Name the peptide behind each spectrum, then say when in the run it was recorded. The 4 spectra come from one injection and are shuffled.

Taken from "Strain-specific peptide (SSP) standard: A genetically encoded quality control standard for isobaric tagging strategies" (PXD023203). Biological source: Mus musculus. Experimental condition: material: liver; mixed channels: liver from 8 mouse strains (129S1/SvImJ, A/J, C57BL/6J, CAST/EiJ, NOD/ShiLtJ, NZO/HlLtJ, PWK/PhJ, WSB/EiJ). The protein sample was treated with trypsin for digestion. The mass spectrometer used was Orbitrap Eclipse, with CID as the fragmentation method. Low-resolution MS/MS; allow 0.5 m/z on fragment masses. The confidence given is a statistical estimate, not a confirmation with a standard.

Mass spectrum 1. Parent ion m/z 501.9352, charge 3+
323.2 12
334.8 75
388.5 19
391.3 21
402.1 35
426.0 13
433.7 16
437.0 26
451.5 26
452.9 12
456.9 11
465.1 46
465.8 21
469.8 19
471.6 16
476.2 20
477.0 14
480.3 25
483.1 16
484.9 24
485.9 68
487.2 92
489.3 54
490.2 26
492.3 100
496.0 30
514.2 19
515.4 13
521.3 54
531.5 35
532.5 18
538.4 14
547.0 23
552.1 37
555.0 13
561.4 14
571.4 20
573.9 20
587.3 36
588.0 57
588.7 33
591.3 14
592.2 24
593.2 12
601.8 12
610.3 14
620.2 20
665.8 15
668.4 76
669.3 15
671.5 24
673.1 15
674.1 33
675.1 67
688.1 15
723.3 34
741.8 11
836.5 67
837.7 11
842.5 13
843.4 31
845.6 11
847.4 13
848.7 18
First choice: [TMTpro]-TDAMIHEVQR
Certainty: 99%
Marked peaks:
323.2 12 ?
334.8 75 y5²⁺
388.5 19 ?
391.3 21 y6²⁺
402.1 35 y3
426.0 13 ?
433.7 16 ?
437.0 26 ?
451.5 26 ?
452.9 12 ?
456.9 11 y7²⁺
465.1 46 ?
465.8 21 ?
469.8 19 ?
471.6 16 ?
476.2 20 ?
477.0 14 ?
480.3 25 ?
483.1 16 ?
484.9 24 ?
485.9 68 ?
487.2 92 b6²⁺
489.3 54 ?
490.2 26 ?
492.3 100 y8²⁺
496.0 30 ?
514.2 19 ?
515.4 13 ?
521.3 54 b2
531.5 35 y4
532.5 18 ?
538.4 14 ?
547.0 23 ?
552.1 37 b7²⁺
555.0 13 ?
561.4 14 ?
571.4 20 ?
573.9 20 ?
587.3 36 ?
588.0 57 ?
588.7 33 ?
591.3 14 ?
592.2 24 ?
593.2 12 ?
601.8 12 ?
610.3 14 ?
620.2 20 ?
665.8 15 ?
668.4 76 y5
669.3 15 y5 iso1
671.5 24 ?
673.1 15 ?
674.1 33 ?
675.1 67 ?
688.1 15 ?
723.3 34 b4
741.8 11 ?
836.5 67 b5
837.7 11 b5 iso1
842.5 13 ?
843.4 31 ?
845.6 11 ?
847.4 13 ?
848.7 18 ?
Retention time: 31.1 min

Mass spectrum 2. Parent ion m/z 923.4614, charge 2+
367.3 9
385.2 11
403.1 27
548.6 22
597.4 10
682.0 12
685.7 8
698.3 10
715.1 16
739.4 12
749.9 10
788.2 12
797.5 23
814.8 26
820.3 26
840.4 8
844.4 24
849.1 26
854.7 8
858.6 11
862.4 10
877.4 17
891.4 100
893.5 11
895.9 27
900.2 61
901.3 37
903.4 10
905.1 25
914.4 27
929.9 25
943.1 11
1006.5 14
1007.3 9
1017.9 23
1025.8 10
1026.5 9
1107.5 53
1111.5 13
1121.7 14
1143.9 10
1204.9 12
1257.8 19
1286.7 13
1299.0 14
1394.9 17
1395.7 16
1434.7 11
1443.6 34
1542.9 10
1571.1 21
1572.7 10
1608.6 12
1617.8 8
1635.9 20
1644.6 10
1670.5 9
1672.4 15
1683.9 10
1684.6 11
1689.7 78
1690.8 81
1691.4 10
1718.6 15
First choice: [TMTpro]-FSTVTGESGSADT[Formyl]VR
Certainty: 90%
Marked peaks:
367.3 9 y7²⁺
385.2 11 y3-H2O
403.1 27 y3
548.6 22 ?
597.4 10 ?
682.0 12 ?
685.7 8 ?
698.3 10 ?
715.1 16 ?
739.4 12 b4
749.9 10 ?
788.2 12 ?
797.5 23 ?
814.8 26 ?
820.3 26 y8
840.4 8 b5
844.4 24 ?
849.1 26 ?
854.7 8 ?
858.6 11 ?
862.4 10 ?
877.4 17 ?
891.4 100 ?
893.5 11 ?
895.9 27 ?
900.2 61 ?
901.3 37 ?
903.4 10 ?
905.1 25 ?
914.4 27 precursor-H2O²⁺
929.9 25 ?
943.1 11 ?
1006.5 14 y10
1007.3 9 ?
1017.9 23 ?
1025.8 10 ?
1026.5 9 b7
1107.5 53 y11
1111.5 13 ?
1121.7 14 ?
1143.9 10 ?
1204.9 12 ?
1257.8 19 ?
1286.7 13 ?
1299.0 14 ?
1394.9 17 ?
1395.7 16 ?
1434.7 11 ?
1443.6 34 b12
1542.9 10 ?
1571.1 21 ?
1572.7 10 b13
1608.6 12 ?
1617.8 8 ?
1635.9 20 ?
1644.6 10 ?
1670.5 9 ?
1672.4 15 ?
1683.9 10 ?
1684.6 11 ?
1689.7 78 ?
1690.8 81 ?
1691.4 10 ?
1718.6 15 ?
Retention time: 52.3 min

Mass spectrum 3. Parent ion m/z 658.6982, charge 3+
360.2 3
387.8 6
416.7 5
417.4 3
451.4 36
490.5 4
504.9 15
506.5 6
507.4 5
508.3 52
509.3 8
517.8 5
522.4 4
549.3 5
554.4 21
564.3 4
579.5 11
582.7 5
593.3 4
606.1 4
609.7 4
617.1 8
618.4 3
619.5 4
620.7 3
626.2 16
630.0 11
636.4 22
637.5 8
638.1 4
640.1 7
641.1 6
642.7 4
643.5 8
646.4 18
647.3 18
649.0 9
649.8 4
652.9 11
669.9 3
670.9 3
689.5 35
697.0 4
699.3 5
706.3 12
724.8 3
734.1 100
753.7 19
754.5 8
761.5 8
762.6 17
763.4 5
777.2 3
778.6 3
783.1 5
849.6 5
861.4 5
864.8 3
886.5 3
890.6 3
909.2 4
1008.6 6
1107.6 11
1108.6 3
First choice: [TMTpro]-PGETTAFVGSSGAGK[TMTpro]
Certainty: 99%
Marked peaks:
360.2 3 ?
387.8 6 ?
416.7 5 ?
417.4 3 ?
451.4 36 y1
490.5 4 ?
504.9 15 b7²⁺
506.5 6 ?
507.4 5 ?
508.3 52 y2
509.3 8 y2 iso1
517.8 5 ?
522.4 4 ?
549.3 5 ?
554.4 21 b8²⁺
564.3 4 ?
579.5 11 y3
582.7 5 ?
593.3 4 ?
606.1 4 ?
609.7 4 ?
617.1 8 ?
618.4 3 ?
619.5 4 ?
620.7 3 ?
626.2 16 b10²⁺
630.0 11 ?
636.4 22 y4
637.5 8 y4 iso1
638.1 4 ?
640.1 7 ?
641.1 6 ?
642.7 4 ?
643.5 8 y11²⁺
646.4 18 ?
647.3 18 ?
649.0 9 ?
649.8 4 ?
652.9 11 precursor-H2O³⁺
669.9 3 b11²⁺
670.9 3 ?
689.5 35 b4 or b12-H2O²⁺
697.0 4 ?
699.3 5 ?
706.3 12 y5-NH3
724.8 3 ?
734.1 100 b13²⁺
753.7 19 b14-H2O²⁺
754.5 8 ?
761.5 8 ?
762.6 17 b14²⁺
763.4 5 ?
777.2 3 ?
778.6 3 ?
783.1 5 ?
849.6 5 ?
861.4 5 b6
864.8 3 ?
886.5 3 ?
890.6 3 ?
909.2 4 ?
1008.6 6 b7
1107.6 11 b8
1108.6 3 b8 iso1
Retention time: 58.3 min

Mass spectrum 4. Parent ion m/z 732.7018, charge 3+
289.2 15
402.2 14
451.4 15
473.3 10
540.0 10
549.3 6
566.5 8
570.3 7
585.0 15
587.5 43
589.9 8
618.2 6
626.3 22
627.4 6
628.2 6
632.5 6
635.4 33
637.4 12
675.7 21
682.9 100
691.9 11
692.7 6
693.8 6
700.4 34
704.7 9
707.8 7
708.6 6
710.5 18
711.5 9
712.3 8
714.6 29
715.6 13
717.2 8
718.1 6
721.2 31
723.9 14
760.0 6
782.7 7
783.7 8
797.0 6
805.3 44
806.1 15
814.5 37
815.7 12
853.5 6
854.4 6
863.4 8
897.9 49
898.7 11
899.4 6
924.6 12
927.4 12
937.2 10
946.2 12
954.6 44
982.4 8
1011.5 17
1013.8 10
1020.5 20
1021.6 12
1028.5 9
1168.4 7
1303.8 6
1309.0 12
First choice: [TMTpro]-SGGMSEEDATLNLNAINR
Certainty: 99%
Marked peaks:
289.2 15 y2
402.2 14 y3
451.4 15 ?
473.3 10 y4
540.0 10 ?
549.3 6 ?
566.5 8 ?
570.3 7 y5-NH3
585.0 15 b9²⁺
587.5 43 y5
589.9 8 ?
618.2 6 ?
626.3 22 b10-H2O²⁺
627.4 6 ?
628.2 6 ?
632.5 6 ?
635.4 33 b10²⁺
637.4 12 b4
675.7 21 ?
682.9 100 b11-H2O²⁺
691.9 11 b11²⁺
692.7 6 ?
693.8 6 ?
700.4 34 y6
704.7 9 ?
707.8 7 ?
708.6 6 ?
710.5 18 ?
711.5 9 ?
712.3 8 ?
714.6 29 ?
715.6 13 ?
717.2 8 ?
718.1 6 ?
721.2 31 ?
723.9 14 ?
760.0 6 ?
782.7 7 ?
783.7 8 ?
797.0 6 ?
805.3 44 b13²⁺
806.1 15 ?
814.5 37 y7
815.7 12 y7 iso1
853.5 6 b6
854.4 6 ?
863.4 8 ?
897.9 49 b15²⁺
898.7 11 ?
899.4 6 ?
924.6 12 ?
927.4 12 y8
937.2 10 ?
946.2 12 ?
954.6 44 b16²⁺
982.4 8 b7
1011.5 17 b17²⁺ or y9-NH3
1013.8 10 ?
1020.5 20 ?
1021.6 12 ?
1028.5 9 y9
1168.4 7 b9
1303.8 6 ?
1309.0 12 ?
Retention time: 78.1 min